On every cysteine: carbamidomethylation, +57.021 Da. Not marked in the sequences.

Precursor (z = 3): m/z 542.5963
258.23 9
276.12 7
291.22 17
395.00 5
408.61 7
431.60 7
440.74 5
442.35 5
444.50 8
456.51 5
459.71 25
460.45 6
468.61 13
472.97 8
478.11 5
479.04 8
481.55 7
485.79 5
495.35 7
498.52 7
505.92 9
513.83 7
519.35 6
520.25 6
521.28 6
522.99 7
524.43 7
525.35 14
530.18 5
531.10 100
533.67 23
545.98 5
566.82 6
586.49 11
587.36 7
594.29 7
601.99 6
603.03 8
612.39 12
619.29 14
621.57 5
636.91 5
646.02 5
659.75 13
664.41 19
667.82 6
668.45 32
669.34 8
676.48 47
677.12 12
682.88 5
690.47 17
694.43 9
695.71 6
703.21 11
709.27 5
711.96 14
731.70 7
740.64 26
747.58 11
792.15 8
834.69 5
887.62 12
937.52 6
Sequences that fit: {"RALDYAGSQQNMSGK": "secure"}
PTMs: none; Formula: C66H108N22O24S; Monoisotopic mass: 1624.7628 Da; Mass error: +2.7 ppm; Explained intensity: 23%; Cleavages seen: 9 of 14; From protein: Transmembrane protein (GFL91_23875, A0A8I2KHG8); Location: 303-317
Fragment annotation: 291.22 y3 | 519.35 y5-NH3 | 545.98 b10++ | 603.03 b11++ | 619.29 b5 | 664.41 y6 | 668.45 b12++ | 690.47 b6 | 711.96 b13++ | 740.64 b14++ | 747.58 b7

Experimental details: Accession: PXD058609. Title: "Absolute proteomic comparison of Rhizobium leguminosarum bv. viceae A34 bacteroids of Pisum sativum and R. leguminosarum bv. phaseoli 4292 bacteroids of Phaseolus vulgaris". Sample details: material: root nodule bacteroids. Protease: trypsin. Spectra were recorded on LTQ Orbitrap using CID fragmentation. Fragment m/z values are accurate only to about 0.5.